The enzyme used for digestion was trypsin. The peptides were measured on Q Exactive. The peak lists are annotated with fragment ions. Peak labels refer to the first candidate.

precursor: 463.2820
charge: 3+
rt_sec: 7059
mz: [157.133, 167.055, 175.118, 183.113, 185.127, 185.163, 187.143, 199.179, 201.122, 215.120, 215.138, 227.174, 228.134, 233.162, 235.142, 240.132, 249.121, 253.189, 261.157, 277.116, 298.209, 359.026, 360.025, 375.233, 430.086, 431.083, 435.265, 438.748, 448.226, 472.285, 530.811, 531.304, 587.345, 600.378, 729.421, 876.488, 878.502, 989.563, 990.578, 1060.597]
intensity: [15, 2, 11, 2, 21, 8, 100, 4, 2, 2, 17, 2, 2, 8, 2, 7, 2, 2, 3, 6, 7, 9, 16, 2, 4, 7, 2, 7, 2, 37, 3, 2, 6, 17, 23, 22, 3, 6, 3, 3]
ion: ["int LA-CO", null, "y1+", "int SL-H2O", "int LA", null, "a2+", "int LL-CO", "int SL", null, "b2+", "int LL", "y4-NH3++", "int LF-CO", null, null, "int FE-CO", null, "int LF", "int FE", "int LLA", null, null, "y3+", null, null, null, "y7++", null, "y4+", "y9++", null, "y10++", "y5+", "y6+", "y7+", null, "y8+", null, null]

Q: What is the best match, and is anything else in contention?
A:
#1 TLLALFEKPSLR [99%]

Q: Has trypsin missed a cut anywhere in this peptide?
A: No.

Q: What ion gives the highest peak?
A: The signal at m/z 187.143 corresponds to a2+, namely the first 2 residues (TL), charge 1+, minus CO.